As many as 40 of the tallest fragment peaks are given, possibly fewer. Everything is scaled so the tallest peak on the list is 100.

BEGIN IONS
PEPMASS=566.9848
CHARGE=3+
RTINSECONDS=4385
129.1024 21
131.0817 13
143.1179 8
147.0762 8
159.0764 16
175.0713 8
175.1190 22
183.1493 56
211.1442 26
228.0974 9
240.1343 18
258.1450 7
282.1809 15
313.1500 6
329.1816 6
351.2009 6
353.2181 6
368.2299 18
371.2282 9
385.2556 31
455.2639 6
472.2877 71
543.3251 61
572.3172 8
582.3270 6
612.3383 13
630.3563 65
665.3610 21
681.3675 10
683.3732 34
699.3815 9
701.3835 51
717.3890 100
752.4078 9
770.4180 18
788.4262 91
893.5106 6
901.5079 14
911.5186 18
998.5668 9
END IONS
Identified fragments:
m/z 175.1190: y1+
m/z 385.2556: y3+
m/z 472.2877: y4+
m/z 543.3251: y5+
m/z 717.3890: y7+
m/z 788.4262: y8+
m/z 901.5079: y9+
m/z 998.5668: y10+
m/z 258.1450: b2+
m/z 371.2282: b3+
m/z 701.3835: b7+
m/z 911.5186: b9+
m/z 368.2299: y3-NH3+
m/z 455.2639: y4-NH3+
m/z 699.3815: y7-H2O+
m/z 770.4180: y8-H2O+
m/z 240.1343: b2-H2O+
m/z 353.2181: b3-H2O+
m/z 612.3383: b6-H2O+
m/z 683.3732: b7-H2O+
m/z 893.5106: b9-H2O+
m/z 131.0817: internal-TG-CO
m/z 147.0762: internal-SS-CO
m/z 159.0764: internal-TG
m/z 175.0713: internal-SS
m/z 183.1493: internal-PI-CO
m/z 211.1442: internal-PI
m/z 282.1809: internal-API
ID: EKLTGTAPIASSASPLR (confidence 99%)
Monoisotopic mass: 1697.9312 Da
Mass error: +0.8 ppm
Explained intensity: 81%
Cleavages seen: 10 of 16
Protein match: Uncharacterized protein (LtaPh_2214500, A0A640KHV4)
Protein's organism: Leishmania tarentolae

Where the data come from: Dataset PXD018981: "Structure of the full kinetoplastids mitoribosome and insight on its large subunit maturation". Species in the dataset: Leishmania tarentolae and Trypanosoma cruzi cruzi. Proteolysis: trypsin. The fragmentation method was HCD, and the measurements were made on Q Exactive.